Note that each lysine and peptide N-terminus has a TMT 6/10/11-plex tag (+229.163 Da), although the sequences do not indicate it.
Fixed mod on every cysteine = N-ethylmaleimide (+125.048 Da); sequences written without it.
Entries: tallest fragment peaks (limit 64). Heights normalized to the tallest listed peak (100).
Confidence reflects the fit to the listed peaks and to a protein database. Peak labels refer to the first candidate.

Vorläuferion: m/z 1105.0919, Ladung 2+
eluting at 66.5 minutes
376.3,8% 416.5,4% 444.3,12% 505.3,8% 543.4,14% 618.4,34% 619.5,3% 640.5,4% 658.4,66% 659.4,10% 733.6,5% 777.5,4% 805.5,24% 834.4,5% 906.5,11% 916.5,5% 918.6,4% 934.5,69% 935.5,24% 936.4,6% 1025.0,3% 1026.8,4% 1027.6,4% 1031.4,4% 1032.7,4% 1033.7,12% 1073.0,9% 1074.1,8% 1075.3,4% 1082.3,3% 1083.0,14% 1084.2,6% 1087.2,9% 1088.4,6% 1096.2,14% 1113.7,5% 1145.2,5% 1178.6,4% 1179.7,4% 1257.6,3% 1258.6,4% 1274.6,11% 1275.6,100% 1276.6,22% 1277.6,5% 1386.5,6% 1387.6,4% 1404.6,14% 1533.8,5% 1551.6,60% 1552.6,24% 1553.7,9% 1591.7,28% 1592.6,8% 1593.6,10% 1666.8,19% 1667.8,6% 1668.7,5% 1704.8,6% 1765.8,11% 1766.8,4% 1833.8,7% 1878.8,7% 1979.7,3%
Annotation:
  376.3 y(1)
  444.3 b(2)
  505.3 y(2)
  543.4 b(3)
  618.4 y(3)
  619.5 y(3) isotope
  640.5 b(4)-H2O
  658.4 b(4)
  659.4 b(4) isotope
  733.6 y(4)
  777.5 a(5)
  805.5 b(5)
  834.4 y(5)
  906.5 a(6)
  916.5 b(6)-H2O
  918.6 y(6)-NH3
  934.5 b(6)
  935.5 y(6)
  936.4 y(6) isotope
  1031.4 b(7)
  1096.2 precursor-H2O++
  1178.6 y(8)
  1179.7 y(8) isotope
  1258.6 y(9)-NH3
  1274.6 b(9)
  1275.6 y(9)
  1276.6 y(9) isotope
  1404.6 y(10)
  1533.8 y(11)-H2O
  1551.6 y(11)
  1552.6 y(11) isotope
  1591.7 b(12)
  1592.6 b(12) isotope
  1666.8 y(12)
  1667.8 y(12) isotope
  1704.8 b(13)
  1765.8 y(13)
  1766.8 y(13) isotope
  1833.8 b(14)
  1878.8 y(14)
Proposed peptide: TIVDFEPNETTDLEK (99%)
Monoisotopic mass: 2208.1567 Da; Cleavages seen: 13 of 14; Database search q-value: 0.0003; From protein: Probable helicase with zinc finger domain (Helz, Q6DFV5); Residues: 412-426; Neutral mass: 2208.169 Da

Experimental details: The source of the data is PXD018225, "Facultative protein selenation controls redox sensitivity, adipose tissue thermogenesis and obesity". The sample was sourced from Mus musculus. Protease for the digest: trypsin. Acquired on LTQ Orbitrap Velos with CID. Fragments were measured at unit resolution, so match them within 0.5 m/z.